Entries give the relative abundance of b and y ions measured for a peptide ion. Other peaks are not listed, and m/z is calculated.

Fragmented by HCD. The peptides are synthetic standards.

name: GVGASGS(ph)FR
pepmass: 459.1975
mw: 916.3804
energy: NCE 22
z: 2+
moz: [157.097, 175.119, 214.119, 285.156, 317.123, 322.187, 352.642, 372.188, 381.153, 430.687, 489.186, 546.207, 633.239, 704.276, 743.276, 761.298]
I: [36, 4, 20, 14, 6, 7, 3, 2, 10, 5, 1, 10, 51, 10, 4, 100]
label: ["b2", "y1", "b3", "b4", "y5++", "y2", "y6++", "b5", "y7++", "y8++", "y3", "y4", "y5", "y6", "b8", "y7"]

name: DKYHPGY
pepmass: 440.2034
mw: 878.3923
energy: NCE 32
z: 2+
moz: [182.081, 239.103, 244.129, 272.629, 321.156, 336.155, 349.666, 382.690, 407.193, 473.214, 544.251, 636.278, 698.326, 764.373]
I: [13, 11, 6, 1, 1, 100, 4, 6, 6, 6, 32, 13, 2, 2]
label: ["y1", "y2", "b2", "b4++", "b5++", "y3", "b6++", "y6++", "b3", "y4", "b4", "y5", "b6", "y6"]

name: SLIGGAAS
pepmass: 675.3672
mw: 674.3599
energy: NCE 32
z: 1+
moz: [106.050, 177.087, 201.123, 248.124, 305.146, 314.207, 362.167, 371.229, 428.250, 475.251, 499.287, 570.325]
I: [2, 29, 100, 4, 7, 23, 20, 12, 16, 33, 33, 16]
label: ["y1", "y2", "b2", "y3", "y4", "b3", "y5", "b4", "b5", "y6", "b6", "b7"]

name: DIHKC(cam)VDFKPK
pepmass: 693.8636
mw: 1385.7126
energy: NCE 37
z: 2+
moz: [147.113, 244.166, 366.177, 372.261, 494.272, 508.237, 511.279, 519.329, 579.808, 634.356, 654.303, 733.424, 753.371, 868.398, 893.455, 1015.467, 1021.550, 1143.562]
I: [20, 100, 35, 7, 10, 2, 3, 11, 14, 4, 11, 3, 10, 11, 11, 7, 12, 6]
label: ["y1", "y2", "b3", "y3", "b4", "b8++", "y8++", "y4", "y9++", "y5", "b5", "y6", "b6", "b7", "y7", "b8", "y8", "b9"]

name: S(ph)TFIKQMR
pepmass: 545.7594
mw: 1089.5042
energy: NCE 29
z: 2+
moz: [175.119, 269.053, 281.660, 306.159, 338.202, 411.736, 416.122, 434.218, 462.260, 562.313, 675.397, 822.465, 923.513]
I: [11, 2, 3, 11, 12, 35, 7, 40, 25, 75, 100, 15, 1]
label: ["y1", "b2", "y4++", "y2", "y5++", "y6++", "b3", "y3", "y7++", "y4", "y5", "y6", "y7"]